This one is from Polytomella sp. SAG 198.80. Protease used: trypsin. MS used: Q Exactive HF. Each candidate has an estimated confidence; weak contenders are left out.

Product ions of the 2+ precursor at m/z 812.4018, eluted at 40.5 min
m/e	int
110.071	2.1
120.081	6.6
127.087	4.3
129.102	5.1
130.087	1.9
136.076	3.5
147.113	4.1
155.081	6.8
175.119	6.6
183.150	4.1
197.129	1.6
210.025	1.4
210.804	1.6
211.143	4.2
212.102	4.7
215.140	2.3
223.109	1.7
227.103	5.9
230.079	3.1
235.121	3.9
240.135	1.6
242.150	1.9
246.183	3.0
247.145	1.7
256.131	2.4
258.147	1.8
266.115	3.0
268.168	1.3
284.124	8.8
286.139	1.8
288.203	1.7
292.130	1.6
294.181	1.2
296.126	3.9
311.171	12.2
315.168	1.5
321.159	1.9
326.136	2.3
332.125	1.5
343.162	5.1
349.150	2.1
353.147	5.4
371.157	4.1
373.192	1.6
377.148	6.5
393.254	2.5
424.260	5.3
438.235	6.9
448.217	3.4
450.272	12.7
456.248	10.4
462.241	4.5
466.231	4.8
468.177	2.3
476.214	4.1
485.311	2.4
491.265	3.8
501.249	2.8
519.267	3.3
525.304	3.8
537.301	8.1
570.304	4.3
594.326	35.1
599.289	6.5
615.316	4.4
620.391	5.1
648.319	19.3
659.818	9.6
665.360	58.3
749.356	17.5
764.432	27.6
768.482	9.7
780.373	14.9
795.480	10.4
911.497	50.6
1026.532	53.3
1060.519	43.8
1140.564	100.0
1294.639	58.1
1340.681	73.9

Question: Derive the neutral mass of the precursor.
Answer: 1622.789 Da, obtained as 2 × (m/z − 1.00728).

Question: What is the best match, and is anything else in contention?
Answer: GPESLNDFVAGSGFVK (99%)

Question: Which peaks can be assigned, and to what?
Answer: 120.081 is F immonium | 127.087 is a2 | 129.102 is y1-H2O | 130.087 is y1-NH3 | 147.113 is y1 | 155.081 is b2 | 227.103 is int PE | 230.079 is int ND | 246.183 is y2 | 247.145 is int FV | 256.131 is a3 | 266.115 is b3-H2O | 284.124 is b3 | 292.130 is int SGF | 315.168 is int SLN | 343.162 is a4 | 349.150 is int GSGF | 353.147 is b4-H2O | 371.157 is b4 | 377.148 is int NDF | 393.254 is y3 | 450.272 is y4 | 456.248 is y9^2 | 466.231 is b5-H2O | 476.214 is int NDFV | 537.301 is y5 | 594.326 is y6 | 665.360 is y7 | 764.432 is y8 | 911.497 is y9 | 1026.532 is y10 | 1140.564 is y11 | 1340.681 is y13